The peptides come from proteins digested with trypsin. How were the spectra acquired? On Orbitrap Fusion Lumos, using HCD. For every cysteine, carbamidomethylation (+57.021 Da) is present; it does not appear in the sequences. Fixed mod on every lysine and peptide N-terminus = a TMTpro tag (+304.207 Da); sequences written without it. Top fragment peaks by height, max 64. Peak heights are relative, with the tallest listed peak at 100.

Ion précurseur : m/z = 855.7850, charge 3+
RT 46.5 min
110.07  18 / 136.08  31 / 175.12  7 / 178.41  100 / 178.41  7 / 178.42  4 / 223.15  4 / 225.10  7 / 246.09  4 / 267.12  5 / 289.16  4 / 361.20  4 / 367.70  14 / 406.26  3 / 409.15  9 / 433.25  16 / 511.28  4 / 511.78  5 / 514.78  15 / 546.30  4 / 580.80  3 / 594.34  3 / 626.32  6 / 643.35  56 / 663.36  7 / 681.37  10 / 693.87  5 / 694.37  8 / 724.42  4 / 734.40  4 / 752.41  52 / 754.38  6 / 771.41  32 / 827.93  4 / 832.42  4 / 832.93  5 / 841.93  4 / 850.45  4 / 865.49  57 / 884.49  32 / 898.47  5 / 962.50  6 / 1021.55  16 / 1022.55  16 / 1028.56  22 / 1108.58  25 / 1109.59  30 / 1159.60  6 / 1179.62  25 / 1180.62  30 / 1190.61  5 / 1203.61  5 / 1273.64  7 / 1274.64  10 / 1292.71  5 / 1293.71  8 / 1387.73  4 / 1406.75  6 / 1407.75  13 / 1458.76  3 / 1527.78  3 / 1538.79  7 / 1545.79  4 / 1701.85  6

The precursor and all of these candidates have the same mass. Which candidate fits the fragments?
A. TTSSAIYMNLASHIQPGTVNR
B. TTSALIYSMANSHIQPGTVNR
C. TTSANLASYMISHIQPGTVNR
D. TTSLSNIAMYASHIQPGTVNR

A, namely TTSSAIYMNLASHIQPGTVNR. The b and y ions that match come to 20 for A, 11 for B, 11 for C and 12 for D.

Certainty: very high, 99%
Labelled peaks:
* 175.12 = y1 +R
* 289.16 = y2 +N
* 546.30 = y5 +GTV
* 643.35 = y6 +P
* 771.41 = y7 +Q
* 884.49 = y8 +I
* 1021.55 = y9 +H
* 511.28 = y9 2+
* 1108.58 = y10 +S
* 1179.62 = y11 +A
* 1292.71 = y12 +L
* 1406.75 = y13 +N
* 406.26 = b1 +T
* 594.34 = b3 +TS
* 681.37 = b4 +S
* 752.41 = b5 +A
* 865.49 = b6 +I
* 1028.56 = b7 +Y
* 1159.60 = b8 +M
* 1273.64 = b9 +N
* 626.32 = y6-NH3
* 754.38 = y7-NH3
* 841.93 = y15-H2O 2+
* 898.47 = y16-H2O 2+
* 663.36 = b4-H2O
* 734.40 = b5-H2O
* 832.42 = b13-H2O 2+
* 724.42 = a5
* 225.10 = internal-SH
* 246.09 = internal-MN
* 409.15 = internal-YMN
* 110.07 = H immonium
* 136.08 = Y immonium
* 511.78 = y9 2+ iso1
* 832.93 = b13-H2O 2+ iso1
* 1022.55 = y9 iso1
* 1109.59 = y10 iso1
* 1180.62 = y11 iso1
* 1274.64 = b9 iso1